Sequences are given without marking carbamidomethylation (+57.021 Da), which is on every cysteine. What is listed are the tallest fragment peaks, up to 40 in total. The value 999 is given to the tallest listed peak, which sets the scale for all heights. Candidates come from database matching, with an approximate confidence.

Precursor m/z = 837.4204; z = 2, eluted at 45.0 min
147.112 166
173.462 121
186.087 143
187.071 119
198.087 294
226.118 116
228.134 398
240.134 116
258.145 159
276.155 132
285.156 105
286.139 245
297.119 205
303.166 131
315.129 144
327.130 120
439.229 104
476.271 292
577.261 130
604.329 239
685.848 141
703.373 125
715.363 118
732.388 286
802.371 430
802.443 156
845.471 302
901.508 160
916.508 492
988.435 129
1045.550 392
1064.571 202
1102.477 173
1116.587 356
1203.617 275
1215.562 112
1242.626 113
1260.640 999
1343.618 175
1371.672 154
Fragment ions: 147.112 = y1 | 276.155 = y2 | 476.271 = y4 | 604.329 = y5 | 732.388 = y6 | 845.471 = y7 | 916.508 = y8 | 1045.550 = y9 | 1116.587 = y10 | 1203.617 = y11 | 1260.640 = y12 | 187.071 = b2 | 286.139 = b3 | 715.363 = y6-NH3 | 1242.626 = y12-H2O | 1371.672 = y13-NH3 | 685.848 = y13-H2O 2+ | 258.145 = a3 | 186.087 = int(QG) | 228.134 = int(VQ) | 285.156 = int(VQG)
Peptide: ADVQGSAEALQQSLEK (prob. 0.99)
Monoisotopic mass: 1672.8268 Da
Precursor error: -0.3 ppm
Bonds covered: 13 of 15
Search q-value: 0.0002
Precursor neutral mass: 1672.826 Da
Order not fixed by the main ion series: A1-D2, S13-L14

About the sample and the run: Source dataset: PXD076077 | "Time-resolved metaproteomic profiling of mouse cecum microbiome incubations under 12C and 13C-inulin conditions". Digestion was done with trypsin. For these measurements the instrument was Orbitrap Fusion and fragmentation was done by HCD.